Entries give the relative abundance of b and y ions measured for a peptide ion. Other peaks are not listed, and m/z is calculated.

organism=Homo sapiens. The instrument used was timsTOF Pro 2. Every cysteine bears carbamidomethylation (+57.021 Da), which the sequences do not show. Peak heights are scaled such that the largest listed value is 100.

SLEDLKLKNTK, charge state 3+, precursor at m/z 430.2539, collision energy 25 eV
(422.784 78.6)(y7++) (480.298 100.0)(y8++) (490.298 60.0)(y4) (544.819 89.0)(y9++) (601.361 27.6)(y10++)
(603.382 33.1)(y5) (731.477 59.3)(y6) (844.561 55.2)(y7) (959.588 41.4)(y8)

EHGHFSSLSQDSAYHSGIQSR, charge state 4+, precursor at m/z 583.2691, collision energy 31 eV
(262.151 28.7)(y2) (390.210 38.0)(y3) (391.664 42.7)(b7++) (392.707 36.8)(y7++) (461.189 77.2)(b4)
(474.238 47.4)(y8++) (503.294 27.5)(y4) (509.757 73.1)(y9++) (553.273 65.5)(y10++) (560.315 49.7)(y5)
(608.258 29.2)(b5) (610.786 46.2)(y11++) (647.347 100.0)(y6) (674.816 66.7)(y12++) (692.300 56.2)(b13++)
(695.290 21.6)(b6) (718.332 21.1)(y13++) (782.322 32.7)(b7) (784.406 29.2)(y7) (818.390 32.2)(y15++)
(861.906 50.9)(y16++) (895.406 25.1)(b8) (947.469 30.4)(y8) (982.438 45.0)(b9) (1018.506 22.8)(y9)
(1220.565 33.3)(y11) (1435.656 14.0)(y13)

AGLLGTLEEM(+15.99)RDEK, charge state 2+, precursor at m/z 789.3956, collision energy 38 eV
(242.150 39.4)(b3) (276.155 69.1)(y2) (391.182 63.8)(y3) (412.255 31.9)(b5) (513.303 100.0)(b6)
(547.283 30.9)(y4) (626.387 85.1)(b7) (755.430 68.1)(b8) (823.361 86.2)(y6) (952.404 37.2)(y7)
(1031.508 48.9)(b10) (1065.488 38.3)(y8) (1166.536 24.5)(y9) (1223.557 44.7)(y10) (1302.636 26.6)(b12)
(1336.641 38.3)(y11) (1431.678 53.2)(b13)

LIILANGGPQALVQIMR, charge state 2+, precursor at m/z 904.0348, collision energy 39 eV
(227.175 85.8)(b2) (306.159 71.7)(y2) (340.259 66.7)(b3) (419.243 68.7)(y3) (453.344 82.8)(b4)
(524.381 13.1)(b5) (547.302 52.5)(y4) (638.424 30.3)(b6) (646.370 29.3)(y5) (695.445 48.5)(b7)
(752.466 49.5)(b8) (759.455 62.6)(y6) (830.492 55.6)(y7) (977.578 100.0)(b10) (1048.615 24.2)(b11)
(1055.603 80.8)(y9) (1112.625 58.6)(y10) (1169.646 46.5)(y11) (1283.689 75.8)(y12) (1354.726 37.4)(y13)
(1467.810 23.2)(y14)

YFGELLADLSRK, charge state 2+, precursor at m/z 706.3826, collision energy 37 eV
(311.139 76.0)(b2) (368.160 100.0)(b3) (497.203 68.3)(b4) (503.330 57.7)(y4) (610.287 75.0)(b5)
(618.357 38.5)(y5) (689.394 60.6)(y6) (723.371 44.2)(b6) (802.478 17.3)(y7) (915.562 65.4)(y8)
(1044.605 51.0)(y9) (1101.626 34.6)(y10) (1248.695 33.6)(y11)